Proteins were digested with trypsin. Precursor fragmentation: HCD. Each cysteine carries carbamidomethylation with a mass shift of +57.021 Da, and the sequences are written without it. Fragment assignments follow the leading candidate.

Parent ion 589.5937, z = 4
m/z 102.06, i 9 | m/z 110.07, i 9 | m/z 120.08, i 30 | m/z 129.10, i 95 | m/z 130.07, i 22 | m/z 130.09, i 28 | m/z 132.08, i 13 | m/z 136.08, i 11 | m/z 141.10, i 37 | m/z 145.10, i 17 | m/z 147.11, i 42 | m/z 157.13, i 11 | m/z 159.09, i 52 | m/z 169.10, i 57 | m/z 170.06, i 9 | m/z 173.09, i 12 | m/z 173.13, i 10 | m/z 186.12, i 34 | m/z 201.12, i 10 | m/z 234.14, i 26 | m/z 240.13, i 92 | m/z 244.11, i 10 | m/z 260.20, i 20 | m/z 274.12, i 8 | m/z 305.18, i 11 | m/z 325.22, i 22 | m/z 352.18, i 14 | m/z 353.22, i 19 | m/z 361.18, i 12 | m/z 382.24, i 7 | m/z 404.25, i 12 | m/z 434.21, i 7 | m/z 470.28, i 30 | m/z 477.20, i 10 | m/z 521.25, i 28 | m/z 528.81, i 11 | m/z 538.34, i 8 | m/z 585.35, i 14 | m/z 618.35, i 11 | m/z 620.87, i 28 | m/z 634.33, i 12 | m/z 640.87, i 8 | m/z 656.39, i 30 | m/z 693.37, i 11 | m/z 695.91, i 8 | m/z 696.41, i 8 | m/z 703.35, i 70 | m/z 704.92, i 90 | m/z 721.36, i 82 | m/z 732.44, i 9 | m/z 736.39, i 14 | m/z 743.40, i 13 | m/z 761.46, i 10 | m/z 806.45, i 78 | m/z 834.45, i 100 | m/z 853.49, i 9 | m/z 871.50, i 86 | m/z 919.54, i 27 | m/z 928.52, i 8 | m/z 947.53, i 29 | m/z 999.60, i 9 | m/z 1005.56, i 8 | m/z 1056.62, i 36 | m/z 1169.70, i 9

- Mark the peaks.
  147.11  y1
234.14  y2
305.18  y3
404.25  y4
871.50  y8
999.60  y9
1056.62  y10
528.81  y10²⁺
1169.70  y11
585.35  y11²⁺
620.87  y12²⁺
656.39  y13²⁺
704.92  y14²⁺
470.28  y14³⁺
761.46  y15²⁺
434.21  b3
521.25  b4
634.33  b5
721.36  b6
361.18  b6²⁺
834.45  b7
947.53  b8
129.10  y1-H2O
130.09  y1-NH3
853.49  y8-H2O
695.91  y14-H2O²⁺
696.41  y14-NH3²⁺
703.35  b6-H2O
352.18  b6-H2O²⁺
693.37  a6
806.45  a7
919.54  a8
141.10  internal-PA-CO
169.10  internal-PA
173.13  internal-SL-CO
186.12  internal-GK
201.12  internal-SL
240.13  internal-PAA
325.22  internal-KPV
353.22  internal-LPAA
382.24  internal-GKPV
538.34  internal-PAALGK
136.08  imm(Y)

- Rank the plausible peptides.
  1) RYNSLSILPAALGKPVRDVASK (0.99)

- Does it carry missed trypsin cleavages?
  2 found, after R1 and R17.